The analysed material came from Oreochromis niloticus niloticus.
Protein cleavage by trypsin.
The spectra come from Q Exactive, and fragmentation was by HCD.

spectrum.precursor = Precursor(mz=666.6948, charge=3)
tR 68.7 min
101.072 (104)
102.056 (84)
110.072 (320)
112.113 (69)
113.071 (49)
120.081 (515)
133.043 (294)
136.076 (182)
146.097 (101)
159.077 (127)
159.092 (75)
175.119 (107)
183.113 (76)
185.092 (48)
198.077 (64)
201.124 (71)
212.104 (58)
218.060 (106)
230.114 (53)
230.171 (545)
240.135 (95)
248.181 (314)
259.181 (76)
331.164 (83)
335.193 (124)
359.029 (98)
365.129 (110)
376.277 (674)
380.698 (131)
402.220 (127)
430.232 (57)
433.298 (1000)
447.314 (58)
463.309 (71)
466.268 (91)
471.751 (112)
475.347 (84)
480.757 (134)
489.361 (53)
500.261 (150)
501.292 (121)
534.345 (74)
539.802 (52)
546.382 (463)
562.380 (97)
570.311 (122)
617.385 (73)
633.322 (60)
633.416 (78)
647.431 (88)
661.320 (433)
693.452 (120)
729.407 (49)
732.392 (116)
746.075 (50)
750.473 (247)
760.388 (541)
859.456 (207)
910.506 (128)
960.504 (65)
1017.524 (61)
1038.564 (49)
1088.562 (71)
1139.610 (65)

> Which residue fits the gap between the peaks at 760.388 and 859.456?
A residue mass of 99.068, that of valine (V), matches the observed gap of 99.068.

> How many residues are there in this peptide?
A total of 15 residues.

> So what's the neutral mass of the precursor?
1997.063 Da, found by subtracting 1.00728 from the m/z and multiplying the difference by 3.

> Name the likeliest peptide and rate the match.
[+229.1629]-GDVC[+57.0215]VVTGAC[+57.0215]GFLGK[+229.1629] - 90%

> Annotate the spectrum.
120.081 = immonium F, 133.043 = immonium C(cam), 159.077 = int(TG), 183.113 = int(VT-H2O), 201.124 = int(VT), 212.104 = int(TGA-H2O), 218.060 = int(C[+57.0215]G), 230.114 = int(TGA), 230.171 = whole tag, 365.129 = int(C[+57.0215]GF), 376.277 = y1, 402.220 = b2, 433.298 = y2, 501.292 = b3, 546.382 = y3, 570.311 = y9^2+, 633.322 = a4, 661.320 = b4, 693.452 = y4, 732.392 = a5, 750.473 = y5, 760.388 = b5, 859.456 = b6, 910.506 = y6, 960.504 = b7, 1017.524 = b8, 1038.564 = y8, 1088.562 = b9, 1139.610 = y9

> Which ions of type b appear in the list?
b2, b3, b4, b5, b6, b7, b8 and b9.